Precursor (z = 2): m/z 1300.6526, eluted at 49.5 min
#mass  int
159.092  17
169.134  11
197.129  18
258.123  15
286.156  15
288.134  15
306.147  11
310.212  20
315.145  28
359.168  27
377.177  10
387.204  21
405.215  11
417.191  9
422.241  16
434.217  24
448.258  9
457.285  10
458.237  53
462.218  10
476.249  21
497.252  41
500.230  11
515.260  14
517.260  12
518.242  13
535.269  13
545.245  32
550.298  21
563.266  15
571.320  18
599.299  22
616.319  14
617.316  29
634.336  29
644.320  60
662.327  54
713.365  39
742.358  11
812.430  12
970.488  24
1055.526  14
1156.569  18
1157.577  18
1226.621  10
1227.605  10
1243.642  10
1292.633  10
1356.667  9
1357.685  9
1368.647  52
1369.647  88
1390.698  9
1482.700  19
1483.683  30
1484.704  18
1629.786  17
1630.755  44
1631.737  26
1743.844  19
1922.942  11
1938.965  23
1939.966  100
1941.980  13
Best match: WAGFTVPVIFNPDTNEVYQFQK
Assignment confidence: 99%
Other candidates: none close
Elemental formula: C124H174N28O34
Monoisotopic mass: 2599.2747 Da
Error: +6.1 ppm
Matched intensity: 43%
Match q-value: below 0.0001
Protein: Uncharacterized protein (Celly_2278, F0RGA7)
Protein positions: 117-138
Organism: Cellulophaga lytica
Precursor neutral mass: 2599.291 Da
Order taken from the database: W1-A2, P7-I9, P12-D13, N15-E16, F20-K22
Labelled peaks:
y3: 422.241
y4: 550.298
y5: 713.365
y6: 812.430
y8: 1055.526
y9: 1156.569
y11: 1368.647
y12: 1482.700
y13: 1629.786
y16: 1938.965
b2: 258.123
b3: 315.145
b4: 462.218
b5: 563.266
b6: 662.327
y3-NH3: 405.215
b5-H2O: 545.245
b6-H2O: 644.320
a4: 434.217
a5: 535.269
a6: 634.336
int(GFT-H2O): 288.134
int(GFT): 306.147
int(PVI): 310.212
int(PVIF): 457.285
W immonium: 159.092
y9 M+1: 1157.577

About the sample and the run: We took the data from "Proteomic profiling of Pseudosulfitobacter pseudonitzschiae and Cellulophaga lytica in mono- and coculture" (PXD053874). The study covers Cellulophaga lytica and Pseudosulfitobacter pseudonitzschiae. The sample: material: cells from agar colonies; medium: RMAR agar (1.2% agar). Enzymatic digestion was performed using trypsin. MS/MS on Orbitrap Exploris 480, fragmentation by HCD.